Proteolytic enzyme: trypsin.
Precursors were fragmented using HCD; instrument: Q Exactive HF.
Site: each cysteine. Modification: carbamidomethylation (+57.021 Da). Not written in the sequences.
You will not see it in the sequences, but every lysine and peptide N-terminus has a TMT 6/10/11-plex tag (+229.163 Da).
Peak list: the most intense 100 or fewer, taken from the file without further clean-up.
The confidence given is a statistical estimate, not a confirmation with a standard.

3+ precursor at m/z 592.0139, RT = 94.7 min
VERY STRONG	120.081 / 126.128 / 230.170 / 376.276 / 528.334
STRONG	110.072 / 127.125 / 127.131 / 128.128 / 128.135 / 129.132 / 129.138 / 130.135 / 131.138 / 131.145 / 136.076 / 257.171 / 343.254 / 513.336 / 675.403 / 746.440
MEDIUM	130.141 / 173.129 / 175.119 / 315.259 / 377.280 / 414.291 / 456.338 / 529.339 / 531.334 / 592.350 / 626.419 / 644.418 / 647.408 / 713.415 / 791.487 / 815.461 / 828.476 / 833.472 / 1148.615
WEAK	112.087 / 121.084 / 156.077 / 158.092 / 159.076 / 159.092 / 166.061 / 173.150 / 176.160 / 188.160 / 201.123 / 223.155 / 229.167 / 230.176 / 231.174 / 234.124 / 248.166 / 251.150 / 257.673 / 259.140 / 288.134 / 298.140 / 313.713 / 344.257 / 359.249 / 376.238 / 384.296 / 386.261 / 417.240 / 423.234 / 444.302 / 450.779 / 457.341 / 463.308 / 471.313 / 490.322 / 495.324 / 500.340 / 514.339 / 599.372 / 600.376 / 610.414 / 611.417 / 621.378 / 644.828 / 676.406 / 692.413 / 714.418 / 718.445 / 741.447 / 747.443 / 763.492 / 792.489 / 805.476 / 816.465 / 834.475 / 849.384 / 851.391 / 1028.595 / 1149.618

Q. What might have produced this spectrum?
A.
- LANFASLSDLHK, 99%

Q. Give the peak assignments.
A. 376.276 y1, 513.336 y2, 257.171 y2(2+), 626.419 y3, 313.713 y3(2+), 741.447 y4, 828.476 y5, 1028.595 y7, 343.254 b1, 414.291 b2, 528.334 b3, 675.403 b4, 746.440 b5, 833.472 b6, 1148.615 b9, 359.249 y1-NH3, 495.324 y2-H2O, 815.461 b6-H2O, 315.259 a1, 500.340 a3, 647.408 a4, 718.445 a5, 805.476 a6, 159.076 AS internal, 173.129 SL-CO internal, 201.123 SL internal, 223.155 LH-CO internal, 251.150 LH internal, 110.072 immonium H, 120.081 immonium F, 230.170 intact tag, 126.128 reporter, 127.125 reporter, 127.131 reporter, 128.128 reporter, 128.135 reporter, 129.132 reporter, 129.138 reporter, 130.135 reporter, 130.141 reporter, 131.138 reporter, 131.145 reporter, 121.084 immonium F M+1, 231.174 intact tag M+1, 257.673 y2(2+) M+1, 344.257 b1 M+1, 377.280 y1 M+1, 514.339 y2 M+1, 529.339 b3 M+1, 676.406 b4 M+1, 747.443 b5 M+1, 816.465 b6-H2O M+1, 834.475 b6 M+1, 1149.618 b9 M+1

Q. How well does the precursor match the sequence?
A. Calculation gives m/z 592.0136, hence an error of +0.5 ppm.

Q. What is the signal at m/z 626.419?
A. m/z 626.419 represents y3, namely the last 3 residues (LHK), charge 1+.